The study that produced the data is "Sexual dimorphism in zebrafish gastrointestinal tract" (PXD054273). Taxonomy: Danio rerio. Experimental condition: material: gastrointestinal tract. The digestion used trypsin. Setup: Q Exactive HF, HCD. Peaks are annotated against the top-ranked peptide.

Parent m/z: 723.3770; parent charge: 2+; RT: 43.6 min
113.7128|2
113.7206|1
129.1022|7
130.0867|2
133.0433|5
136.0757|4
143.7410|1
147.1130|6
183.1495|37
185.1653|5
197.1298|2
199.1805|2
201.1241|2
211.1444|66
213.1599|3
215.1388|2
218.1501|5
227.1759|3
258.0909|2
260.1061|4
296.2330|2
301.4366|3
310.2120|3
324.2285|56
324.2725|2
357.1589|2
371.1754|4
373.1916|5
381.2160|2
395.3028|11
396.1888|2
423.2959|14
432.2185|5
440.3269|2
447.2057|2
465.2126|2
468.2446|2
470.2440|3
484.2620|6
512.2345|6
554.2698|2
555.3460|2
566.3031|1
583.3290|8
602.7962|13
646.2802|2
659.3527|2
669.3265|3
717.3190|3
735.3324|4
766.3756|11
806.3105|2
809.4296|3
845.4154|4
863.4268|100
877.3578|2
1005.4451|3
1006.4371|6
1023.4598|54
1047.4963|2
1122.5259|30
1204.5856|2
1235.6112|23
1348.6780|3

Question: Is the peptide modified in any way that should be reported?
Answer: Yes, it has carbamidomethylation on C5.

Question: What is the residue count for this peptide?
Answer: 13 residues long.

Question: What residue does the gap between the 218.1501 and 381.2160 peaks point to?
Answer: The observed gap, 163.0659, agrees with the residue mass of tyrosine (Y), 163.0633.

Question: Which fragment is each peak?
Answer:
147.1130	y1 +K
218.1501	y2 +A
381.2160	y3 +Y
468.2446	y4 +S
669.3265	y6 +NS
766.3756	y7 +P
863.4268	y8 +P
432.2185	y8(2+)
1023.4598	y9 +C[+57.0215]
512.2345	y9(2+)
1122.5259	y10 +V
1235.6112	y11 +L
211.1444	b2 +PL
324.2285	b3 +L
423.2959	b4 +V
583.3290	b5 +C[+57.0215]
129.1022	y1-H2O
130.0867	y1-NH3
201.1241	y2-NH3
845.4154	y8-H2O
1005.4451	y9-H2O
1006.4371	y9-NH3
183.1495	a2
296.2330	a3
395.3028	a4
185.1653	internal LV-CO
199.1805	internal LL-CO
213.1599	internal LV
227.1759	internal LL
258.0909	internal C[+57.0215]P
260.1061	internal VC[+57.0215]
357.1589	internal VC[+57.0215]P
373.1916	internal LVC[+57.0215]
396.1888	internal PPNS
470.2440	internal LVC[+57.0215]P
646.2802	internal PPNSSY
133.0433	Imm-C(cam)
136.0757	Imm-Y

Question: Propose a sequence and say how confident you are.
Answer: PLLVC[+57.0215]PPNSSYAK - secure, 99%

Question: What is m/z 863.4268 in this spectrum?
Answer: The peak at m/z 863.4268 is assigned to y8, which represents the last 8 residues (PPNSSYAK), charge 1+.